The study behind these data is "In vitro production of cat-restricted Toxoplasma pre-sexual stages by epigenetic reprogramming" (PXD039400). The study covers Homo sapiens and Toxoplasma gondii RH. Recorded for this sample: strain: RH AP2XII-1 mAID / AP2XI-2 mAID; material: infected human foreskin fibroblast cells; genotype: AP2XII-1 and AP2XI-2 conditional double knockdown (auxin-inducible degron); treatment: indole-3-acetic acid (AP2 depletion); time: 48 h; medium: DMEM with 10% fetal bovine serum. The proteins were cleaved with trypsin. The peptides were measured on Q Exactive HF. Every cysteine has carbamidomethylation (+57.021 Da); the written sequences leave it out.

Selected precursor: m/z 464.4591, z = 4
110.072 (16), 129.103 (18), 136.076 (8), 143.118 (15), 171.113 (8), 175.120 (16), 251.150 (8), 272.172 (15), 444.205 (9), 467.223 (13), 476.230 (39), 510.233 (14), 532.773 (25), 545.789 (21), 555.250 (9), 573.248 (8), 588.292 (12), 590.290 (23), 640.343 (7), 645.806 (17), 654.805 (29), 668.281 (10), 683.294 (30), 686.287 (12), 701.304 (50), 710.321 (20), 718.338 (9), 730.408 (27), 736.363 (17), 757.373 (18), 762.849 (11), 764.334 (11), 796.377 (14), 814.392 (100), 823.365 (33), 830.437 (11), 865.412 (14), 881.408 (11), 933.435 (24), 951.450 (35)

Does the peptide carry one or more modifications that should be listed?
No.

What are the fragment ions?
444.205 is y3; 573.248 is y4; 701.304 is y5; 814.392 is y6; 951.450 is y7; 476.230 is y7 2+; 532.773 is y8 2+; 590.290 is y9 2+; 654.805 is y10 2+; 762.849 is y12 2+; 171.113 is b2; 129.103 is y1-H2O; 683.294 is y5-H2O; 796.377 is y6-H2O; 933.435 is y7-H2O; 467.223 is y7-H2O 2+; 645.806 is y10-H2O 2+; 710.321 is y11-H2O 2+; 143.118 is a2; 251.150 is IH internal; 110.072 is imm(H)

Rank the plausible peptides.
AVCSEEDIHLQECHK - 99%

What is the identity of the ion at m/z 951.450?
The annotation at m/z 951.450 is y7, which stands for the last 7 residues (HLQECHK), charge 1+.